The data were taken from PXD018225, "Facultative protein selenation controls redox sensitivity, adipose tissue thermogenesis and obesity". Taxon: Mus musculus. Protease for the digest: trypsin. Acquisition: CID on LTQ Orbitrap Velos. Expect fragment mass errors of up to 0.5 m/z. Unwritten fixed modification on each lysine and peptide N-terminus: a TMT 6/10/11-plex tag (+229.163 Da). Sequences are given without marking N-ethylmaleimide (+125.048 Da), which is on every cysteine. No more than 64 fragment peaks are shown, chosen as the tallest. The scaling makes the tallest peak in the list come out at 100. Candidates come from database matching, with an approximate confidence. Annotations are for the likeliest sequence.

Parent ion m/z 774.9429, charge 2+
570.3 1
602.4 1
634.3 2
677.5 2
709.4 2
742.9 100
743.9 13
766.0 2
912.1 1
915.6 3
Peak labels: {"915.6": "y(6)", "709.4": "b(9)^2+", "602.4": "y(3)"}
Matches: {"GEAM[Oxidation]PSELKL": "90%"}
Monoisotopic mass: 1547.8635 Da | Intensity explained: 5% | Bonds covered: 3 of 9 | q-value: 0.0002 | Source protein: Glyoxylate reductase/hydroxypyruvate reductase (Grhpr, Q91Z53) | Protein positions: 319-328 | Observed mass: 1547.871 Da | Residues whose order the peaks leave open: G1-M4, P5-E7, L8-K9